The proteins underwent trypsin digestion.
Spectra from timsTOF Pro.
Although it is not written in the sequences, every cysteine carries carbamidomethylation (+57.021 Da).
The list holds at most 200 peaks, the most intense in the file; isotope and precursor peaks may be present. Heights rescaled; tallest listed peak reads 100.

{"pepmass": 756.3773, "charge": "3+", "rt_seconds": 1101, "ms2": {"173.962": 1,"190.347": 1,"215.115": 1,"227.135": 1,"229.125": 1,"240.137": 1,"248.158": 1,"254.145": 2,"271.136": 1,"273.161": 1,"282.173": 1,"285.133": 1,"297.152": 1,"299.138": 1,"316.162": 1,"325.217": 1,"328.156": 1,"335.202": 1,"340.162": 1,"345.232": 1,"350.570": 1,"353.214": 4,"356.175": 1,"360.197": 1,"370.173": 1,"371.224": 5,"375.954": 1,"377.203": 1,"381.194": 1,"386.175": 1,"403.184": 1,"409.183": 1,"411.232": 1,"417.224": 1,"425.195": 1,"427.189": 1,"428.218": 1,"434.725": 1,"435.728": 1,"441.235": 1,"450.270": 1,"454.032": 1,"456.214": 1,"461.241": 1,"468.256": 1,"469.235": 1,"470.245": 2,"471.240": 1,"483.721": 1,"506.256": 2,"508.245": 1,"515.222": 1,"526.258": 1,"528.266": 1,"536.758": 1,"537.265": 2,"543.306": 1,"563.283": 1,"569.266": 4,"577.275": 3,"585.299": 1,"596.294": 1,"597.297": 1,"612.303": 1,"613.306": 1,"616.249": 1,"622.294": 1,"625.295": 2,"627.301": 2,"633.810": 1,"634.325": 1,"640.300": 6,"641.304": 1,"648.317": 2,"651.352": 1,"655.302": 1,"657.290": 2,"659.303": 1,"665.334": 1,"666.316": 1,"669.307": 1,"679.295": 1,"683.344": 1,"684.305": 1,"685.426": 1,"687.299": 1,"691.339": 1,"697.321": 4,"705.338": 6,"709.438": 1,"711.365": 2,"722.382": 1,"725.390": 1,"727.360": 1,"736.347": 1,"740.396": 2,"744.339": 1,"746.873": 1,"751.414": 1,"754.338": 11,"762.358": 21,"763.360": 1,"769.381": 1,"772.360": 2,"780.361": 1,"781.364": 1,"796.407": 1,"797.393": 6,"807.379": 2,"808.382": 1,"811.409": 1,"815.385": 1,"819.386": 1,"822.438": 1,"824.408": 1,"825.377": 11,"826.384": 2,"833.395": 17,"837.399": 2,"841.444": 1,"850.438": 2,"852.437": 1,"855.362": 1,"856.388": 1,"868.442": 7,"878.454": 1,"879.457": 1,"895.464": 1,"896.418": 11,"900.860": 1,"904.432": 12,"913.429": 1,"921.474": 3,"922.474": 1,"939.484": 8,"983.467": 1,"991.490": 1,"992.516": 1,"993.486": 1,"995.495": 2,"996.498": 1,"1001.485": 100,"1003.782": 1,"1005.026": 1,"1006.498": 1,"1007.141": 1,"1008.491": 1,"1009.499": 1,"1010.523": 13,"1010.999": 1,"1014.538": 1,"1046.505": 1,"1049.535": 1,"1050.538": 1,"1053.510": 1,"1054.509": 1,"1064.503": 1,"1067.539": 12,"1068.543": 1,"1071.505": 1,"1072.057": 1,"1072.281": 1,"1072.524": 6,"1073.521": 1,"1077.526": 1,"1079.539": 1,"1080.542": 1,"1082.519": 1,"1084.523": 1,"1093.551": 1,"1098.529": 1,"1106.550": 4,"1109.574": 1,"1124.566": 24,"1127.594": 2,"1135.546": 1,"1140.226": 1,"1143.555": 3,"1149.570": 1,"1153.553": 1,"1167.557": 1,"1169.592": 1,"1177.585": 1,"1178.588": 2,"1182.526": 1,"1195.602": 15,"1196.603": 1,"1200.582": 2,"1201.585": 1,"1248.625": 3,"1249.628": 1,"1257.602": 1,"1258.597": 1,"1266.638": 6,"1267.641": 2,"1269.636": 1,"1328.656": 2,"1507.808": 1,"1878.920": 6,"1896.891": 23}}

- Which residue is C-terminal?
  Lysine, K.

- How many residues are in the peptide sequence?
  28 amino acid residues.

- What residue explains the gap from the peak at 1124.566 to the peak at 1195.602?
  A residue mass of 71.037, that of alanine (A), matches the observed gap of 71.036.

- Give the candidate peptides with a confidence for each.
  * LASVPSGGAGAAAGGAAPAAGGAAEETK	0.99

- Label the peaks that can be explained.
  y2 at 248.158; b3-H2O at 254.145; internal-GAAP at 297.152; b4-H2O at 353.214; internal-PSGGA at 370.173; b4 at 371.224; y3 at 377.203; internal-PSGGAG at 427.189; b5-H2O at 450.270; y12++ at 536.758; y13-H2O++ at 563.283; y5 at 577.275; y6 at 648.317; y17-H2O++ at 691.339; y7 at 705.338; b9-H2O at 722.382; b9 at 740.396; y8 at 762.358; y8 iso1 at 763.360; y9-H2O at 815.385; y21-H2O++ at 819.386; y9 at 833.395; b11-H2O at 850.438; b11 at 868.442; y10 at 904.432; b12-H2O at 921.474; b12-H2O iso1 at 922.474; b12 at 939.484; y11-H2O at 983.467; b13-H2O at 992.516; y11 at 1001.485; b13 at 1010.523; b14-H2O at 1049.535; b14-H2O iso1 at 1050.538; b14 at 1067.539; b14 iso1 at 1068.543; y12 at 1072.524; y12 iso1 at 1073.521; y27++ at 1077.526; b15-H2O at 1106.550; b15 at 1124.566; y13 at 1143.555; b16-H2O at 1177.585; b16-H2O iso1 at 1178.588; b16 at 1195.602; b16 iso1 at 1196.603; y14 at 1200.582; y14 iso1 at 1201.585; b17-H2O at 1248.625; b17-H2O iso1 at 1249.628; y15 at 1257.602; y15 iso1 at 1258.597; b17 at 1266.638; b17 iso1 at 1267.641; y24 at 1896.891

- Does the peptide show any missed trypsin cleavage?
  No.

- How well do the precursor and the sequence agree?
  Since the calculated m/z is 756.3803, the error works out to -3.9 ppm.

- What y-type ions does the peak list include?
  y2, y3, y5, y6, y7, y8, y9, y10, y11, y12, y13, y14, y15, y24 and y27.

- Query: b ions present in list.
  b4, b9, b11, b12, b13, b14, b15, b16 and b17.